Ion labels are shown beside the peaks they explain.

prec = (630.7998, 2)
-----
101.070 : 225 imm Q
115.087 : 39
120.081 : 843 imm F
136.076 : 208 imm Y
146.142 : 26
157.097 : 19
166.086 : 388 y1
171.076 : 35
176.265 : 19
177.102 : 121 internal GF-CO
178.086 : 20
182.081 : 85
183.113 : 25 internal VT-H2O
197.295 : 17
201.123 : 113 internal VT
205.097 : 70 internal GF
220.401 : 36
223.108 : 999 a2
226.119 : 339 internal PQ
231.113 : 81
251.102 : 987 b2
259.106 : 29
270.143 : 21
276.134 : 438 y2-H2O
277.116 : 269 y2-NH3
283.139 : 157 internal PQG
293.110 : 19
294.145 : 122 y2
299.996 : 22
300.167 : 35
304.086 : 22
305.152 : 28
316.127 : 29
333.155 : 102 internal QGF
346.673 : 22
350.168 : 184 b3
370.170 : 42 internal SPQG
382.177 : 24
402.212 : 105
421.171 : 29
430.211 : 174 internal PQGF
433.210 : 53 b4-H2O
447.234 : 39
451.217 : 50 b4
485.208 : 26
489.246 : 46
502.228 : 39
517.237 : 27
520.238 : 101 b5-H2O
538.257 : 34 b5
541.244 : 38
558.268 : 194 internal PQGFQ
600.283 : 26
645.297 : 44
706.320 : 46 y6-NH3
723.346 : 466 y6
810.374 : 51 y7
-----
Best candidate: SYVTSPQGFQF (confident)
Monoisotopic mass: 1259.5823 Da
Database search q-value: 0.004

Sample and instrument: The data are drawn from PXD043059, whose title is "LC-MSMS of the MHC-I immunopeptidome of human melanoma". Origin (species): Homo sapiens. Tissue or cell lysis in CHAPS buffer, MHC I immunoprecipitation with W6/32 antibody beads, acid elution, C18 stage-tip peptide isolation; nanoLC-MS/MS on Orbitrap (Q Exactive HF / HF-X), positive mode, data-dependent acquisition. Experimental condition: extract: MHC class I immunoprecipitated peptides. A protease was not used on the sample before the peptides were measured.